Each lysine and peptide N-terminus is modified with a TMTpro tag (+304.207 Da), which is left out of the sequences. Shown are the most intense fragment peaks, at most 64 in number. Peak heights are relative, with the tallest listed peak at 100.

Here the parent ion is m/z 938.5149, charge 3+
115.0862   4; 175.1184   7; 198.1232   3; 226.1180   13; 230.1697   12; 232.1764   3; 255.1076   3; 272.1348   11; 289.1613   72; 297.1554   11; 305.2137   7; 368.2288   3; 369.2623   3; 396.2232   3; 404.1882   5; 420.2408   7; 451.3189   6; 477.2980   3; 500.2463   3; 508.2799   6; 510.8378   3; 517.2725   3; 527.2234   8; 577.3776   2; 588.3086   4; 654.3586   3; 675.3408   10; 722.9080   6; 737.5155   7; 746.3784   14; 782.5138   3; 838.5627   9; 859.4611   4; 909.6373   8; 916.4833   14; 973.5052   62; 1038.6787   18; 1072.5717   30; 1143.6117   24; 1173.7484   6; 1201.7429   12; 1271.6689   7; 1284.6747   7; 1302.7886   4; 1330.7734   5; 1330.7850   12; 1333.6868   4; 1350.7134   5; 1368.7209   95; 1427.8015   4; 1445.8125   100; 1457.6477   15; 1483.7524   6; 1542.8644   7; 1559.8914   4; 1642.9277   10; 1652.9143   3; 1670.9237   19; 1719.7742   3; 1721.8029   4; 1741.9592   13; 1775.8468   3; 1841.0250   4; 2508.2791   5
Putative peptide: KTVTYEDPQAVGGLASALDNR, high
Modifications: only the fixed ones
Calculated monoisotopic mass: 2812.5216 Da
Matched intensity: 85%
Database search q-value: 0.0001
Protein: TOM1-like protein 2 (Tom1l2, Q5SRX1)
Position in protein: 400-420
Protein's organism: Mus musculus
Order not fixed by the main ion series: V3-T4
Fragment matches:
ion	m/z
y1	175.12
y2	289.16
y3	404.19
y4	517.27
y5	588.31
y6	675.34
y7	746.38
y8	859.46
y9	916.48
y10	973.51
y11	1072.57
y12	1143.61
y13	1271.67
y14	1368.72
y15	1483.75
y17	1775.85
b1	737.52
b1^2+	369.26
b2	838.56
b4	1038.68
b5	1201.74
b6	1330.79
b7	1445.81
b8	1542.86
b9	1670.92
b10	1741.96
b11	1841.03
y2-17	272.13
y4-17	500.25
y14-18	1350.71
b4-18^2+	510.84
b7-18	1427.80
b9-18	1652.91
a3	909.64
a5	1173.75
a6	1302.79
a9	1642.93
int PQ-28	198.12
int PQ	226.12
int PQA	297.16
int PQAV	396.22
cleaved tag	305.21

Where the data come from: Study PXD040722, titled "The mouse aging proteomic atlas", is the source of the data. The sample was prepared from Mus musculus. Sample details: strain: C57BL/6J; genotype: wild type; mixed in run: ages 6, 15, 24 and 30 months. The peptides result from digestion with trypsin. MS/MS acquired on Orbitrap Fusion Lumos.